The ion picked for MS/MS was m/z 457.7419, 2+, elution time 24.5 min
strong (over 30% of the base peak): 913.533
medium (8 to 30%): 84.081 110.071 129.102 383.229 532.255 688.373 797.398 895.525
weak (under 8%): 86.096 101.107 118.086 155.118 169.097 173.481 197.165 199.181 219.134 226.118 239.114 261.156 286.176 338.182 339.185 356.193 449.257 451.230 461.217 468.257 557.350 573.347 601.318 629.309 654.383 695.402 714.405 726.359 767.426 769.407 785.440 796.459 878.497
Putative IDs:
  KM[Oxidation]QGAPPAV | very high, 99%
Modified residues: oxidation on M2
Precursor error: +0.1 ppm
Intensity explained: 30%
Measured neutral mass: 913.469 Da
Fragment annotation:
ion	m/z
imm(K-NH3)	84.081
a1	101.107
y1	118.086
internal GAP	226.118
y3	286.176
y4	383.229
b4	461.217
b5-CH4SO	468.257
b5	532.255
b6	629.309
b7	726.359
a8	769.407
b8	797.398

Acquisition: The sample is from Homo sapiens. The sample: run type: fraction series; strain: SK-N-MC expressing HLA-A*02:01; material: cells; health: Ewing sarcoma; treatment: untreated; extract: HLA class I peptides (bb7.2 immunoprecipitation); fraction: 1. No protease digestion was performed before the peptides were measured. The instrument in this experiment was Orbitrap Fusion.